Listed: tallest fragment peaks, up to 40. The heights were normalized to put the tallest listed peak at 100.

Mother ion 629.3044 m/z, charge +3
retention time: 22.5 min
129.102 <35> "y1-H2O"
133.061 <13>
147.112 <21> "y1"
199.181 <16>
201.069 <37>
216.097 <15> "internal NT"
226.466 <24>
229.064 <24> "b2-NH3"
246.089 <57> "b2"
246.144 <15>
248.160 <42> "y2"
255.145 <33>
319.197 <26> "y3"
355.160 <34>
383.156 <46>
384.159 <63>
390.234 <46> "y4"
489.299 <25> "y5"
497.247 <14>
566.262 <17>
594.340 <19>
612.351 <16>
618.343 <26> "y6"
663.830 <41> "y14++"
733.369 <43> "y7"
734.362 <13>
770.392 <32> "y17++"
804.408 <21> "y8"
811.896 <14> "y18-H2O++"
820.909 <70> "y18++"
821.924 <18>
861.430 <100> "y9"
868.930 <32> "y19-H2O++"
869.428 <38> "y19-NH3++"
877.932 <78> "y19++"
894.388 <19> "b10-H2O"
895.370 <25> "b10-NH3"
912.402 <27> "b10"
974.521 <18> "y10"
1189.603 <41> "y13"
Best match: MNTGGVHGSALGADEVAATK [99%]
Formula: C77H128N24O29S
Precursor mass error: -4.6 ppm
Share of listed intensity explained: 71%
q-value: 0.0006
Precursor neutral mass: 1884.891 Da
Order taken from the database: G4-V6, G8-A10

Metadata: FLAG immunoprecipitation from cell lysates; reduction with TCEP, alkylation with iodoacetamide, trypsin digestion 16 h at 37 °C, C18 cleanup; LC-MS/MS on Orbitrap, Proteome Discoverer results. Experimental condition: organism: Mycobacterium smegmatis; material: cell lysate immunoprecipitate; treatment: anti-FLAG pull-down; time: 12 h growth. Protein digestion was performed with trypsin. Spectra from orbitrap, fragmentation method HCD.